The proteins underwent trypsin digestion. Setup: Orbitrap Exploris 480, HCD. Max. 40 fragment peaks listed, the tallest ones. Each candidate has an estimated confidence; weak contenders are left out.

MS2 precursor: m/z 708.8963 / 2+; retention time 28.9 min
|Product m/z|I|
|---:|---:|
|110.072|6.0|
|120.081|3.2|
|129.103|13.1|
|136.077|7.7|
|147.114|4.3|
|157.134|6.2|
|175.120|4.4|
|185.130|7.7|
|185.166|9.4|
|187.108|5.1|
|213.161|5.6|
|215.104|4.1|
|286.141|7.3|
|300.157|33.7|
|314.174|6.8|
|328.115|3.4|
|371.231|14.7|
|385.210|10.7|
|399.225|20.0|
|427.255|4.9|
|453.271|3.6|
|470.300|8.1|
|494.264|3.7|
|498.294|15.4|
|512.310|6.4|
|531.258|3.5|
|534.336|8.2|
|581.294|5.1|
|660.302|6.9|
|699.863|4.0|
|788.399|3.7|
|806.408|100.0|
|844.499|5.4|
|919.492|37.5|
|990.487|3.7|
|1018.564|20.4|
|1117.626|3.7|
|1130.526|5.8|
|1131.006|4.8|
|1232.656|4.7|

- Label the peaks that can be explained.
  y1 +K (147.11) | y4 +FAE (494.26) | y5 +S (581.29) | y8 +PGA (806.41) | y9 +L (919.49) | y10 +V (1018.56) | y11 +V (1117.63) | y12 +D (1232.66) | b2 +LA (185.13) | b3 +D (300.16) | b4 +V (399.23) | b5 +V (498.29) | y1-H2O (129.10) | y8-H2O (788.40) | a2 (157.13) | a4 (371.23) | a5 (470.30) | internal-VL-CO (185.17) | internal-DV-CO (187.11) | internal-VL (213.16) | internal-DV (215.10) | internal-ADV (286.14) | internal-DVV (314.17) | internal-ADVV (385.21) | internal-DVVL (427.26) | internal-PGASFA (531.26) | imm(F) (120.08)

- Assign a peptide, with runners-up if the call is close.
  1. LADVVLPGASFAEK - 99%

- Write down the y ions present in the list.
  y1, y4, y5, y8, y9, y10, y11 and y12.

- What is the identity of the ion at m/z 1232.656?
  mz=1232.656; ion=y12; description=the last 12 residues (DVVLPGASFAEK), charge 1+